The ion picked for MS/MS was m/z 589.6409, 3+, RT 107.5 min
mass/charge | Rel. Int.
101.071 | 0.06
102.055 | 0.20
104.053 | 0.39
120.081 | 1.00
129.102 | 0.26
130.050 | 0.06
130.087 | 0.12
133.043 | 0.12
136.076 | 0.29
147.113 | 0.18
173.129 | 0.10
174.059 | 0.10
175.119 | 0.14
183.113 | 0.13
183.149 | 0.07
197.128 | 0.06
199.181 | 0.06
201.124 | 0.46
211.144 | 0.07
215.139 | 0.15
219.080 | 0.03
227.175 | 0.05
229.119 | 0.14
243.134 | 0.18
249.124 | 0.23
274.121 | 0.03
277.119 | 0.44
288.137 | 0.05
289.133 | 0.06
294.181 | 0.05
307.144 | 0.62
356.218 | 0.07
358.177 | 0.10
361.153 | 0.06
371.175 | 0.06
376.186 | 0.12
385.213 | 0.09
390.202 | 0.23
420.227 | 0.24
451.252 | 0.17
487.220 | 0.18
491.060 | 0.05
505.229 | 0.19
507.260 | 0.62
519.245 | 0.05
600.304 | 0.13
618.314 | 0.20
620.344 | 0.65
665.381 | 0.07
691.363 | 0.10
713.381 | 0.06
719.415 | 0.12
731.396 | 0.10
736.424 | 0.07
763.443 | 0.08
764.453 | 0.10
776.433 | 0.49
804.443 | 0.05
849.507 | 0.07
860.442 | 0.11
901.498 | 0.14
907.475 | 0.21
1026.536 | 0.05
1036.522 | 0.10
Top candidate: EVFELLEMGVLSLC[Carbamidomethyl]K
Confidence: 99%
Mods: carbamidomethylation on C14; Theoretical neutral mass: 1765.8994 Da; Protein match: Protein CMSS1 (CMSS1, Q9BQ75); Protein positions: 256-270; Observed mass: 1765.901 Da; Residues the ladder does not order: E1-V2
Peaks accounted for:
102.055: a1+
104.053: immonium M
120.081: immonium F
129.102: y1-H2O+
130.087: y1-NH3+
133.043: immonium C(cam)
147.113: y1+
199.181: internal-LL-CO
201.124: a2+
215.139: internal-EL-CO
227.175: internal-LL
229.119: b2+
243.134: internal-EL
249.124: internal-FE-CO
274.121: internal-LC[Carbamidomethyl]
277.119: internal-FE
288.137: internal-MGV
289.133: y2-H2O+
307.144: y2+
356.218: internal-ELL
358.177: b3-H2O+
361.153: internal-SLC[Carbamidomethyl]
376.186: b3+
390.202: internal-FEL
420.227: y3+
487.220: b4-H2O+
505.229: b4+
507.260: y4+
600.304: b5-H2O+
618.314: b5+
620.344: y5+
713.381: b6-H2O+
719.415: y6+
731.396: b6+
776.433: y7+
860.442: b7+
907.475: y8+
1036.522: y9+

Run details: Source species: Homo sapiens. Conditions of this sample: material: bladder tissue; method: LC-MS/MS, Q Exactive HF. Peptides were produced with trypsin as the protease. Fragment ions were generated by HCD.